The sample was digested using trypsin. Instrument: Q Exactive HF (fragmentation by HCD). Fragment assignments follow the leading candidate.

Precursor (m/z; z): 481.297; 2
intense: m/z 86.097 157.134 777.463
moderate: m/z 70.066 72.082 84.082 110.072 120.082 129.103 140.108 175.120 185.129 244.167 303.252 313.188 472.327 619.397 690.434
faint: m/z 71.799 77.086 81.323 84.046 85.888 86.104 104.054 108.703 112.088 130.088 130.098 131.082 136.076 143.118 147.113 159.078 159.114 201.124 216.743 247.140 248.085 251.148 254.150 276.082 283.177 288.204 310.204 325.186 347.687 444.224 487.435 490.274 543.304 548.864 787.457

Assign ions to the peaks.
Imm-L/I	86.10
Imm-R-17	112.09
Imm-F	120.08
int(SA-28)	131.08
a2	157.13
int(SA)	159.08
y1	175.12
b2	185.13
int(LS)	201.12
a3	244.17
b3-18	254.15
y2	288.20
y4^2+	310.20
b4-18	325.19
y3	472.33
b5	490.27
y4	619.40
y5	690.43
y6	777.46

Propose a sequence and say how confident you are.
1) ALSAFK[+56.0262]LR (90%)

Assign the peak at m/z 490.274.
Ion: b5. m/z: 490.274. Corresponds to the first 5 residues (ALSAF), charge 1+.